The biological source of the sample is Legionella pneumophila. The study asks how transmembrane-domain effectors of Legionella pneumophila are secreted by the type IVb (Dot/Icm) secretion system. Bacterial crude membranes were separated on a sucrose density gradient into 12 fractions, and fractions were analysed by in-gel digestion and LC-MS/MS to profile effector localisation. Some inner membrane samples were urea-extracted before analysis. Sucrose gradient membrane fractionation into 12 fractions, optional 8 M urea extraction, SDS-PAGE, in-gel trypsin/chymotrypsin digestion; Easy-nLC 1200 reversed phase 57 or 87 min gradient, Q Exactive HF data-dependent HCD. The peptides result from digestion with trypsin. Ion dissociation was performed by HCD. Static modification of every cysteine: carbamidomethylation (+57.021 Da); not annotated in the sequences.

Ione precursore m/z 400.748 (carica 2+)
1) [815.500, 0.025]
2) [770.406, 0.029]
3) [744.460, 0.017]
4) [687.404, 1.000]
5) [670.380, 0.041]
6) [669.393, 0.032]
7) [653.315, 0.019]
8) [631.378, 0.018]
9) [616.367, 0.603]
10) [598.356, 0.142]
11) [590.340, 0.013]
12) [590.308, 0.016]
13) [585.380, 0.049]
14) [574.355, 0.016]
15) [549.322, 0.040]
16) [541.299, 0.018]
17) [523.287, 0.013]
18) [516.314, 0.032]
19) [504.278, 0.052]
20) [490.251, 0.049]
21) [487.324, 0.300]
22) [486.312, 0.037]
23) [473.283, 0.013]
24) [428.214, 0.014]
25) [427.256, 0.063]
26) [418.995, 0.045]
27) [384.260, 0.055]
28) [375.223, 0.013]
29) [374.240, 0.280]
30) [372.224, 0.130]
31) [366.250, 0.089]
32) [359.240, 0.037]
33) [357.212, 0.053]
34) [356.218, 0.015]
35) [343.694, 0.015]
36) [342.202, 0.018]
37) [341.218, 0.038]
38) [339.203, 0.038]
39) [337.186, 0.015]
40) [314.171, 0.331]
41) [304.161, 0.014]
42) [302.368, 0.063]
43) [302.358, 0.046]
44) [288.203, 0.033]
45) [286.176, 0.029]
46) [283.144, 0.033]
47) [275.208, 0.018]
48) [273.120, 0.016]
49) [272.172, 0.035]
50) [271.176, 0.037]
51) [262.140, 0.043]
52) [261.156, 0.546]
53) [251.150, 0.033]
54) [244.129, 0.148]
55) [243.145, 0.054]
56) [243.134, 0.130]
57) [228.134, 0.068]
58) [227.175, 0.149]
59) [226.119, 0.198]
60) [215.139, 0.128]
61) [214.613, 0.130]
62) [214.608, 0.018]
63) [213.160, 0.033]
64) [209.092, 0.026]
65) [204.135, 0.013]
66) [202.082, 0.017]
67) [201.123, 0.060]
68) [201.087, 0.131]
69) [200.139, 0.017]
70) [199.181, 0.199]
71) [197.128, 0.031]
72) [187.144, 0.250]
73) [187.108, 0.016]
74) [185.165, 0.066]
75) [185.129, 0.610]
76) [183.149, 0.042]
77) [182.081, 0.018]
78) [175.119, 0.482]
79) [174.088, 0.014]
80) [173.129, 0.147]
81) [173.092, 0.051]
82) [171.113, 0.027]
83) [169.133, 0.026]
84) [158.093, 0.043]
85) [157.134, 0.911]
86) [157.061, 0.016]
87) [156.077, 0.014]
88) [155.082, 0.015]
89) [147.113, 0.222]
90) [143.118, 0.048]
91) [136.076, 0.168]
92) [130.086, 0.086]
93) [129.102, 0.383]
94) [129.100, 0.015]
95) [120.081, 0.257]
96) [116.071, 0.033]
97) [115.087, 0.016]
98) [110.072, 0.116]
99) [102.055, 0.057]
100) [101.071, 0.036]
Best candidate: IAELLNK
Probability correct: 65%
Also possible: LAELINK, probability 35%
The sequence fits with Ile and with Leu.
Peak annotations for the first candidate: 102.06 (imm(E)) | 129.10 (y1-H2O) | 130.09 (y1-NH3) | 147.11 (y1) | 157.13 (a2) | 173.09 (int(AE-CO)) | 185.13 (b2) | 199.18 (int(LL-CO)) | 200.14 (int(LN-CO)) | 201.09 (int(AE)) | 215.14 (int(EL-CO)) | 227.18 (int(LL)) | 228.13 (int(LN)) | 243.13 (int(EL)) | 243.15 (y2-H2O) | 244.13 (y2-NH3) | 261.16 (y2) | 286.18 (a3) | 314.17 (b3) | 341.22 (int(LLN)) | 356.22 (int(ELL)) | 357.21 (y3-NH3) | 374.24 (y3) | 427.26 (b4) | 487.32 (y4) | 598.36 (y5-H2O) | 616.37 (y5) | 669.39 (y6-H2O) | 670.38 (y6-NH3) | 687.40 (y6)